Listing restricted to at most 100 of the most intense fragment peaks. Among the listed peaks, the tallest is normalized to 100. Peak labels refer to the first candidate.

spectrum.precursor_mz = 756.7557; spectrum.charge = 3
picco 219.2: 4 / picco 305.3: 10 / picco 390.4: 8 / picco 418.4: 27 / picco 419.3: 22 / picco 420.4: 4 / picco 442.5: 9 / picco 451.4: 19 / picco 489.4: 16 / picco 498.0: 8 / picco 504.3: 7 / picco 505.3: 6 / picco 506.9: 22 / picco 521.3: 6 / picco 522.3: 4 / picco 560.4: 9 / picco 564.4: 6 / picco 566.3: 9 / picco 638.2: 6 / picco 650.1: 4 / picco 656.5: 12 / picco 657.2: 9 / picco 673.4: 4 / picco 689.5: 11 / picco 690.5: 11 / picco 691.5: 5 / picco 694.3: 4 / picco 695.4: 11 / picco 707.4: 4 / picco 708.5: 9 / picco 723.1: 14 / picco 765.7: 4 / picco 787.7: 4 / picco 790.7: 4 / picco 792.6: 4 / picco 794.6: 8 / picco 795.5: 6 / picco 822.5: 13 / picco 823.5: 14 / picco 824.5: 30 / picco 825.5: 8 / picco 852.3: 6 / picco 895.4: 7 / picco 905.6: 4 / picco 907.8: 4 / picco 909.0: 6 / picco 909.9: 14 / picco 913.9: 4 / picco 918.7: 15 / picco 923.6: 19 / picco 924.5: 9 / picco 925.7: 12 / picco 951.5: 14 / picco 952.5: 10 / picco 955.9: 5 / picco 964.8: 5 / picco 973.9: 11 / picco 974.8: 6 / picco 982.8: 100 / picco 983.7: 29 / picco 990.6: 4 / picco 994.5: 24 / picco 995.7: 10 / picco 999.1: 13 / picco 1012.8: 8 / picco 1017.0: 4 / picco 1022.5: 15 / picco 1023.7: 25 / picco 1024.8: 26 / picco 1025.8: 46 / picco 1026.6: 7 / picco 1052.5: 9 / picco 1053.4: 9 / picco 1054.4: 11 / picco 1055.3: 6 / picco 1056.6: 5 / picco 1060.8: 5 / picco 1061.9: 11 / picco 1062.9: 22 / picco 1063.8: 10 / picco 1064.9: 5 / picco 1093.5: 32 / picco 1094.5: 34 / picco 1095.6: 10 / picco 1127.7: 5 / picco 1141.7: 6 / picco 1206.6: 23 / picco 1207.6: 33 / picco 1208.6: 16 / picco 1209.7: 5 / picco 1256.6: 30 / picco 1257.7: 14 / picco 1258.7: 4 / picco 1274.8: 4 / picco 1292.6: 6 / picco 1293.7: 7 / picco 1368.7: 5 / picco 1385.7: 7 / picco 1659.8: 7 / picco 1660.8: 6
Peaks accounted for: 451.4 -> y1 +K[+304.2054]; 442.5 -> y2++ +K[+304.2054]; 1012.8 -> y3 +E; 506.9 -> y3++; 1127.7 -> y4 +D; 1274.8 -> y5 +F; 638.2 -> y5++; 673.4 -> y6++ +A; 723.1 -> y7++ +V; 787.7 -> y8++ +E; 925.7 -> y10++ +FE; 566.3 -> b2 +[+304.2054]-NF; 695.4 -> b3 +E; 824.5 -> b4 +E; 923.6 -> b5 +V; 994.5 -> b6 +A; 1141.7 -> b7 +F; 1256.6 -> b8 +D; 1385.7 -> b9 +E; 909.9 -> b10++ +K[+304.2054]; 905.6 -> b5-H2O; 1368.7 -> b9-NH3; 825.5 -> b4 isotope; 924.5 -> b5 isotope; 1257.7 -> b8 isotope
Best match: [+304.2054]-NFEEVAFDEK[+304.2054]K[+304.2054]
Match probability: 99%
Modified residues: an iTRAQ 8-plex tag on the N-terminus, an iTRAQ 8-plex tag on K10 and an iTRAQ 8-plex tag on K11; Elemental formula: C82[13C]21H162N23[15N]3O30; Monoisotopic mass: 2267.2566 Da; Matched intensity: 25%; Protein: Protein disulfide-isomerase (P4hb, P04785); Location: 378-388

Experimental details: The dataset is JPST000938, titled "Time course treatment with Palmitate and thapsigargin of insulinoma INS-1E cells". The sample under study is from Rattus rattus. The sample: material: INS-1E insulinoma cells; strain: INS-1E. Protein cleavage by trypsin. Acquisition: CID on LTQ Orbitrap Velos. Fragment masses are of low resolution, good to about 0.5 m/z.